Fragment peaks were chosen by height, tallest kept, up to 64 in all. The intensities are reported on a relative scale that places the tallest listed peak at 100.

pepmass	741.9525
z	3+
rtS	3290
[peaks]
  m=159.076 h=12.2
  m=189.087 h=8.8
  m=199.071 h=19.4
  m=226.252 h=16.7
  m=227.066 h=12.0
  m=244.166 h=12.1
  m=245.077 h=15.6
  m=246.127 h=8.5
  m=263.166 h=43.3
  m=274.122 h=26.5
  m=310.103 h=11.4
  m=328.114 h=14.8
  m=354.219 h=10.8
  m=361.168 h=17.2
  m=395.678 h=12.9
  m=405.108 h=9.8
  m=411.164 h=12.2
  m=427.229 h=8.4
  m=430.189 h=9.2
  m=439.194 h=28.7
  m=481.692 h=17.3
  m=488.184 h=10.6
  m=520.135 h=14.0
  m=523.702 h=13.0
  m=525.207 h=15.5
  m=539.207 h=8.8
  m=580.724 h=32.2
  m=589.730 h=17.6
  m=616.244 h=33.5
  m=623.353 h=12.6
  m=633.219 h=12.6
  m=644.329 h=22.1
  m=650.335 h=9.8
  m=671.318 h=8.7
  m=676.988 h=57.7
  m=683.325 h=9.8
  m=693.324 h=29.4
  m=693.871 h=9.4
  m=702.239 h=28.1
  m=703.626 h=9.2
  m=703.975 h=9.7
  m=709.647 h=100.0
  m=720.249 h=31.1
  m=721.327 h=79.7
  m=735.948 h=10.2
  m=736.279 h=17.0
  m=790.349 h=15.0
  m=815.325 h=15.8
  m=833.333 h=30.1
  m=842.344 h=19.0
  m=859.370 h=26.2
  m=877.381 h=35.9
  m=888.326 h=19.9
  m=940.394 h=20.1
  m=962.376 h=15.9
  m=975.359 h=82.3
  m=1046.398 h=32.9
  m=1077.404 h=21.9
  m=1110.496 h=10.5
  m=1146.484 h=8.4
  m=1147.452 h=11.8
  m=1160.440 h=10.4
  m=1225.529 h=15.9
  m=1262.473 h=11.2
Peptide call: IC[Carbamidomethyl]EDDSLEDTASS[Phospho]PVNS[Phospho]PK 0.99
Formula: C83H136N22O43P2S | Precursor mass error: +1.3 ppm | Backbone bonds with an ion: 13 of 18 | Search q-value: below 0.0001 | Neutral mass: 2222.836 Da
Assigned peaks: {"AS internal": 159.076, "ED-H2O internal": 227.066, "y2": 244.166, "ED internal": 245.077, "a2": 246.127, "b2": 274.122, "y6++": 361.168, "y7-H3PO4++": 395.678, "C[Carbamidomethyl]ED internal": 405.108, "y3": 411.164, "y4-H3PO4": 427.229, "y8-H3PO4++": 439.194, "y8++": 488.184, "C[Carbamidomethyl]EDD internal": 520.135, "y9++": 523.702, "y4": 525.207, "y6-H3PO4": 623.353, "b5": 633.219, "b6-H2O": 702.239, "b6": 720.249, "y6": 721.327, "parent-H2O+++": 735.948, "parent-NH3+++": 736.279, "y7-H3PO4": 790.349, "b7-H2O": 815.325, "b7": 833.333, "y8-H3PO4": 877.381, "y7": 888.326, "b8": 962.376, "y8": 975.359, "y9": 1046.398, "b9": 1077.404, "y10": 1147.452, "b10-H2O": 1160.440, "y11": 1262.473}

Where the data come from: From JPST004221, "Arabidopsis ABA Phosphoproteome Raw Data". The specimen is from Arabidopsis thaliana. Experimental condition: strain: Col-0; genotype: wild type; material: root; treatment: abscisic acid (ABA); dose: 50 µM; time: 0 min; extract: phosphopeptide enrichment (HAMMOC). The peptides come from proteins digested with trypsin. Setup: Q Exactive, HCD.